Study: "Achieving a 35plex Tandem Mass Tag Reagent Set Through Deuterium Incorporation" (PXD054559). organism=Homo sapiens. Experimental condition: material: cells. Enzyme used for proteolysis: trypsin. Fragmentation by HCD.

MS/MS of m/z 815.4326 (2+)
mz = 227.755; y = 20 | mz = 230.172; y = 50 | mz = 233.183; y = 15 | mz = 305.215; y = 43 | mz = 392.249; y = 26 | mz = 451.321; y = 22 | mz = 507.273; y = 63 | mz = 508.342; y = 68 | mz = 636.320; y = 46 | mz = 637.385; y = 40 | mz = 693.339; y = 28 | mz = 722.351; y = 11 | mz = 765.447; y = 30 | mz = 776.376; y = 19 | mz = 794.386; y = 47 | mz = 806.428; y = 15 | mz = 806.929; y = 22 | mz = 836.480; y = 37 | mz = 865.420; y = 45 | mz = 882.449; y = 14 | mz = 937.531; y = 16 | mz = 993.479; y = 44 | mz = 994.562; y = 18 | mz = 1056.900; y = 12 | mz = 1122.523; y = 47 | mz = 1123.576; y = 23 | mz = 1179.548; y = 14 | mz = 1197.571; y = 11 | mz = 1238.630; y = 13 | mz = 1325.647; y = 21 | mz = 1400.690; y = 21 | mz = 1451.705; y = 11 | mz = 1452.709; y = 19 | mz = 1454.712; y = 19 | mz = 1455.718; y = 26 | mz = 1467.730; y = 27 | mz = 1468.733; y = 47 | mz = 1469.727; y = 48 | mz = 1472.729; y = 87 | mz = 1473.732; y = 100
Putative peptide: [TMTpro]-SDEGTAQEGK[TMTpro]
Confidence in the match: 99%
Other possibilities: none
Modified residues: a TMTpro tag on the N-terminus and a TMTpro tag on K10 | Formula: C55[13C]14H114N14[15N]4O26 | Explained intensity: 55% | Cleavages seen: 9 of 9 | Source protein: MARCKS-related protein (MARCKSL1, P49006) | Location: 135-144 | Neutral mass: 1628.851 Da | Residues whose order the peaks leave open: none
Peak labels:
  508.342 y(2)
  507.273 b(2)
  1122.523 b(8)
  794.386 b(5)
  636.320 b(3)
  865.420 b(6)
  993.479 b(7)
  305.215 cleaved tag
  637.385 y(3)
  836.480 y(5)
  765.447 y(4)
  693.339 b(4)
  392.249 b(1)
  451.321 y(1)
  806.929 parent-NH3²⁺
  776.376 b(5)-H2O
  994.562 y(7)
  937.531 y(6)
  806.428 parent-H2O²⁺
  1179.548 b(9)
  1238.630 y(9)